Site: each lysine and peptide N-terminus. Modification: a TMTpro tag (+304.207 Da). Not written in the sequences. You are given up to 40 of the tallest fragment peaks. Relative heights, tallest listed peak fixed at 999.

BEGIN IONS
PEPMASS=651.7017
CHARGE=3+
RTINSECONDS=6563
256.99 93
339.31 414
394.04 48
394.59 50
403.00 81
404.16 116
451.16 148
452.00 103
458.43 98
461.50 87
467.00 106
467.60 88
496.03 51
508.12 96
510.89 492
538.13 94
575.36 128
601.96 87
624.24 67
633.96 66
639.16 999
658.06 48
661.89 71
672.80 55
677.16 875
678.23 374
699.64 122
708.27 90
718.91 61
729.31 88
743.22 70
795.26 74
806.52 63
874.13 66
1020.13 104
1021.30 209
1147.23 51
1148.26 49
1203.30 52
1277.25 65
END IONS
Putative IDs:
* VPFESGVQQPEK, probability 90%
Monoisotopic mass: 1952.0864 Da
Mass error: -1.6 ppm
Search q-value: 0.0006
Measured neutral mass: 1952.083 Da
Residues the ladder does not order: P2-G6, P10-E11
Peak annotations:
339.31 → y3++
403.00 → y4++
404.16 → b1
451.16 → y1
461.50 → b6++
467.00 → y5++
508.12 → y6-NH3++ or y6-H2O++
510.89 → b7++
639.16 → b9++
677.16 → y3
678.23 → y3 isotope

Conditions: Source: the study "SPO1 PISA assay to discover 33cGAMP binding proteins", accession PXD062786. The sample was sourced from Bacillus phage SPO1. Conditions of this sample: material: phage-infected cell lysate; extract: soluble protein after heat treatment (PISA); multiplexed conditions: buffer control, 3′3′-cGAMP 200 µM, 3′3′-cGG 200 µM; heat gradient 48–58 °C. Peptides were produced with trypsin as the protease. Instrument and fragmentation method: Orbitrap Eclipse, CID. Fragment tolerance: 0.5 m/z.